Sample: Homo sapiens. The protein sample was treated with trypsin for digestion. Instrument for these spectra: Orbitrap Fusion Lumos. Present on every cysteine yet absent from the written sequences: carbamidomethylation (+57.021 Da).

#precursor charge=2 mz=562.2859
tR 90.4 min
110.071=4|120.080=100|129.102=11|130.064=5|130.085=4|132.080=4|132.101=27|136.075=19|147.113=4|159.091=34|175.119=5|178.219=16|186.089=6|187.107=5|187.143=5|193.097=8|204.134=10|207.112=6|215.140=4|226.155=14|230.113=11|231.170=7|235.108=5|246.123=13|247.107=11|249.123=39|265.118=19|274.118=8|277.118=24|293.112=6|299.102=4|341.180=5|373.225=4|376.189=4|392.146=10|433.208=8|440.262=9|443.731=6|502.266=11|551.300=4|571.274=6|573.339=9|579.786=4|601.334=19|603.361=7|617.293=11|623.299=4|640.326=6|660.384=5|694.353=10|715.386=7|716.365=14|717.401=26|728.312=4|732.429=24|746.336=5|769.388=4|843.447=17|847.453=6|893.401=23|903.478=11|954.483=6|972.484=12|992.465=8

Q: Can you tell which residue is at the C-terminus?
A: It is leucine or isoleucine (L/I).

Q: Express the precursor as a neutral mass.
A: 1122.557 Da, which is the difference m/z − 1.00728 multiplied by 2.

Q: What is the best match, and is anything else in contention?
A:
1. FEDPKFEVI (strong)

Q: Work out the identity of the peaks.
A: imm F = 120.08, y1 = 132.10, y2 = 231.17, a2 = 249.12, b2 = 277.12, internal-DPK = 341.18, internal-PKF = 373.23, internal-FEV = 376.19, b3 = 392.15, internal-PKFE = 502.27, internal-PKFEV = 601.33, b5 = 617.29, y6 = 732.43, y7 = 847.45, b7 = 893.40, b8 = 992.47

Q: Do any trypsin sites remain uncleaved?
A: missed=1; after K5.

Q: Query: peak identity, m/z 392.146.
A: The peak at m/z 392.146 comes from b3, that is, the first 3 residues (FED), charge 1+.

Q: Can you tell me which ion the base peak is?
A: The peak at m/z 120.080 comes from imm F, that is, the immonium ion of phenylalanine.

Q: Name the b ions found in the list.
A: b2, b3, b5, b7 and b8.